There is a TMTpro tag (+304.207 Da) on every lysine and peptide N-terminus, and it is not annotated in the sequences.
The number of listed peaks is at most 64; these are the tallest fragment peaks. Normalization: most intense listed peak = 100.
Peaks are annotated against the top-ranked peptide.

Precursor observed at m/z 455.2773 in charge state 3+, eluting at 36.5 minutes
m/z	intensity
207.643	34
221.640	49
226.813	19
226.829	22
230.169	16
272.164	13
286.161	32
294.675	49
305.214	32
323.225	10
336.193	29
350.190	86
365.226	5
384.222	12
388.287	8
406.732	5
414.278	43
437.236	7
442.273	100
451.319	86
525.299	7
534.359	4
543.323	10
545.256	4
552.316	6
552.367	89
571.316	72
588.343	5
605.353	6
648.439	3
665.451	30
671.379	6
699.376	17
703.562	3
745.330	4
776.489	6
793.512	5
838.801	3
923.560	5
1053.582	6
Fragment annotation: [(451.319, "y1"), (552.367, "y2"), (665.451, "y3"), (793.512, "y5"), (571.316, "b2"), (286.161, "b2++"), (699.376, "b4"), (350.190, "b4++"), (406.732, "b5++"), (534.359, "y2-H2O"), (776.489, "y5-NH3"), (543.323, "a2"), (671.379, "a4"), (305.214, "tag ion")]
Likeliest peptide: Q(deam)HAGLTK (prob. 65%); or HQ(deam)AGLTK (prob. 25%)
These differ by one swap of neighbours.

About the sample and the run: Peptides were produced with trypsin as the protease. Measurements were performed with Orbitrap Fusion Lumos as the instrument.